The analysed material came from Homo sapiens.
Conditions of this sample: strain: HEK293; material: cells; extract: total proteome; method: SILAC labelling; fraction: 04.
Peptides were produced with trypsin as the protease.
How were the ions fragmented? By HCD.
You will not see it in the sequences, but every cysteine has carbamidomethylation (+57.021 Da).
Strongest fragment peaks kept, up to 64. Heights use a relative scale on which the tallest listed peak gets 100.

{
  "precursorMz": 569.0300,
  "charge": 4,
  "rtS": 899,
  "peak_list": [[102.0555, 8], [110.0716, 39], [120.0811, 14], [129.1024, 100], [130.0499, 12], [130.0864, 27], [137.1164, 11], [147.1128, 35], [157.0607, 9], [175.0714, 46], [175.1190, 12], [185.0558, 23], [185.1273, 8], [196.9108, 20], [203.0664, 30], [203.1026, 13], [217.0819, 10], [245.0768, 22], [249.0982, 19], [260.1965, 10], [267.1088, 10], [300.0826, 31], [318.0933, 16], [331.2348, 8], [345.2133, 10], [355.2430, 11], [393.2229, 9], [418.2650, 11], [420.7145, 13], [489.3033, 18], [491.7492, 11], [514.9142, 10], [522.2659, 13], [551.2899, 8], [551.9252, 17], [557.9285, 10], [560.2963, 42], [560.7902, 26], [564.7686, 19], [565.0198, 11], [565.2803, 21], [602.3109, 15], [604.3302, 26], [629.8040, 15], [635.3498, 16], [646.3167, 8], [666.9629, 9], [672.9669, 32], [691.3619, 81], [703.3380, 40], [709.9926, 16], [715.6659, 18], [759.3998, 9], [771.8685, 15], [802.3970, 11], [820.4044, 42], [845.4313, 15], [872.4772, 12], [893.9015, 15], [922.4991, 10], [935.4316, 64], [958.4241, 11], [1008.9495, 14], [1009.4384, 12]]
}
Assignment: KKTEDEHFEFHSRPCPTK, fairly high
Precursor mass error: +9.4 ppm
Intensity explained: 39%
Bonds covered: 14 of 17
Source protein: Targeting protein for Xklp2 (TPX2, Q9ULW0)
Observed mass: 2272.091 Da
Order not fixed by the main ion series: S12-R13, P14-C15, P16-T17
Fragment ions:
mz,ion
129.1024,b2^2
703.3380,y11^2
110.0716,immonium H
147.1128,y1
672.9669,y16^3
130.0864,y1-NH3
565.2803,y9^2
564.7686,p-NH3^4
715.6659,y17^3
845.4313,y7
602.3109,b5
629.8040,y10^2
893.9015,y14^2
771.8685,y12^2
120.0811,immonium F
1008.9495,y16^2
565.0198,p-NH3^4 M+1
491.7492,y8^2
958.4241,y15^2
345.2133,y3
514.9142,y12^3
557.9285,b13^3
102.0555,immonium E